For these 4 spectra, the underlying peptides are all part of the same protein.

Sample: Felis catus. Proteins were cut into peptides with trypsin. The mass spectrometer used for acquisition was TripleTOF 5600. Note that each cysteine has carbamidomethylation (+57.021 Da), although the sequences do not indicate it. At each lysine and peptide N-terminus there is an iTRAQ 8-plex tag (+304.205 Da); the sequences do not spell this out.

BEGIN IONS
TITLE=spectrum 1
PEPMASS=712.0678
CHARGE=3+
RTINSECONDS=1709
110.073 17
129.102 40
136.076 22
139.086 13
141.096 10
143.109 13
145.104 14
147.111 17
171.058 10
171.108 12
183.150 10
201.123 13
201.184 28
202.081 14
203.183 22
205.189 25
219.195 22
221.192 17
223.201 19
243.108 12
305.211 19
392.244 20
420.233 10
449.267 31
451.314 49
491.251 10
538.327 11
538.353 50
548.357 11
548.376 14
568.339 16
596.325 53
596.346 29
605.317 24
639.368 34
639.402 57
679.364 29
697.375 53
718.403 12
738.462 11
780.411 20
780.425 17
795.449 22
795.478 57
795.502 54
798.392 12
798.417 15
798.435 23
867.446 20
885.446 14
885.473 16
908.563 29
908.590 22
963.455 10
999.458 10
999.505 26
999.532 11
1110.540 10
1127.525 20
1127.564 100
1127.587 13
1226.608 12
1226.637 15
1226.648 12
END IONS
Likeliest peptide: SGFTTSNQVLGVTSK - 99%
Peak identities:
ion	m/z
y1 +K	451.314
y2 +S	538.353
y3 +T	639.402
y4 +V	738.462
y5 +G	795.478
y6 +L	908.563
b1 +S	392.244
b2 +G	449.267
b3 +F	596.325
b4 +T	697.375
b5 +T	798.435
b6 +S	885.473
b7 +N	999.505
b8 +Q	1127.564
b9 +V	1226.637
b4-H2O	679.364
b5-H2O	780.425
b6-H2O	867.446
b8-NH3	1110.540
a3	568.339
internal-VT	201.123
internal-SN	202.081
internal-NQ	243.108
tag ion	305.211

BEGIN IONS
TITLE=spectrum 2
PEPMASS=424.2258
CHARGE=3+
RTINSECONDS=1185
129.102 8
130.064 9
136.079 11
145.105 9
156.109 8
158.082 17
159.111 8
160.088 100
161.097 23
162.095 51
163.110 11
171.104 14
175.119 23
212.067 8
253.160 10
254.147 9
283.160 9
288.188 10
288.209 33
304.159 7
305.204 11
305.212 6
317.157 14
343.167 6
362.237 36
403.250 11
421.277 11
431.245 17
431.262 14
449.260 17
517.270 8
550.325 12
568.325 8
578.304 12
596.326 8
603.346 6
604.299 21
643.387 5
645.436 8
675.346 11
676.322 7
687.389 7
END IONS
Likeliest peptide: GSFASNDIR - 99%
Peak identities:
ion	m/z
y1 +R	175.119
y4 +NDI	517.270
y5 +S	604.299
y6 +A	675.346
b1 +G	362.237
b2 +S	449.260
b3 +F	596.326
b2-H2O	431.262
a2	421.277
tag ion	305.212

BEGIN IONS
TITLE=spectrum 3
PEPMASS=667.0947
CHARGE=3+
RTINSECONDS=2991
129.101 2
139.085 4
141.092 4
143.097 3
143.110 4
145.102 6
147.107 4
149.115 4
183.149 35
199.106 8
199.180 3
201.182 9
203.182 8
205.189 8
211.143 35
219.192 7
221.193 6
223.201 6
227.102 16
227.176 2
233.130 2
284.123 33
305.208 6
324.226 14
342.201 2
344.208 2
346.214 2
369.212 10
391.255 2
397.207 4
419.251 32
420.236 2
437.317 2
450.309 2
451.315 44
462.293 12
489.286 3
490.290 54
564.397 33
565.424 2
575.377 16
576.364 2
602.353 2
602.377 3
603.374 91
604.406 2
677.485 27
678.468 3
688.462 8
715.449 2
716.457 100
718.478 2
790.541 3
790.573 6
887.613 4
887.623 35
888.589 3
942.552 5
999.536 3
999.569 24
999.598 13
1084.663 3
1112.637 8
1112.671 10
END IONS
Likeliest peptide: NALLPEGIPLLLK - 99%
Peak identities:
ion	m/z
y1 +K	451.315
y2 +L	564.397
y3 +L	677.485
y4 +L	790.573
y5 +P	887.623
b1 +N	419.251
b2 +A	490.290
b3 +L	603.374
b4 +L	716.457
b6 +PE	942.552
b7 +G	999.569
b8 +I	1112.671
a1	391.255
a2	462.293
a3	575.377
a4	688.462
a8	1084.663
internal-LP-CO	183.149
internal-PE-CO	199.106
internal-LL-CO	199.180
internal-LP	211.143
internal-PE	227.102
internal-LL	227.176
internal-PEG	284.123
internal-LLP	324.226
internal-LPEG	397.207

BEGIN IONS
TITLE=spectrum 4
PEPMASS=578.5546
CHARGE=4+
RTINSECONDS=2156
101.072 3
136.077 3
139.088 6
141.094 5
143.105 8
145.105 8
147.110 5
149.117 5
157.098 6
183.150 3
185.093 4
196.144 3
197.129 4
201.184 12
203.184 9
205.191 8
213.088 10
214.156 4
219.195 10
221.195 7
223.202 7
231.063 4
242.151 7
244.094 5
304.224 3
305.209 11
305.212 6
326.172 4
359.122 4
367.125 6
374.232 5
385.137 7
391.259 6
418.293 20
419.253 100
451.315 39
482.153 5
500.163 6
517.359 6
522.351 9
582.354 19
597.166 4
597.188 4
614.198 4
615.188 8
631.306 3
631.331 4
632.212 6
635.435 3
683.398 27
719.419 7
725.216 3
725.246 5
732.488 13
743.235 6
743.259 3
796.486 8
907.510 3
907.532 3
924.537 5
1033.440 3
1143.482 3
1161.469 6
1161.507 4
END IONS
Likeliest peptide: NPDGDDDQLIQITMK - 99%
Peak identities:
ion	m/z
y1 +K	451.315
y2 +M	582.354
y3 +T	683.398
y4 +I	796.486
y5 +Q	924.537
b1 +N	419.253
b3 +PD	631.331
b7	1033.440
y5-NH3	907.510
b8-H2O	1143.482
a1	391.259
internal-PDGDDD	615.188
tag ion	305.209

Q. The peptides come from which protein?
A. Microsomal triglyceride transfer protein large subunit (MTTP, A0ABI7ZNJ9).

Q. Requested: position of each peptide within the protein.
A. NPDGDDDQLIQITMK (71-85), SGFTTSNQVLGVTSK (199-213), GSFASNDIR (417-425), NALLPEGIPLLLK (479-491).

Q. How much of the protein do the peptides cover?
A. Covered: 52 of 894 residues = 6%.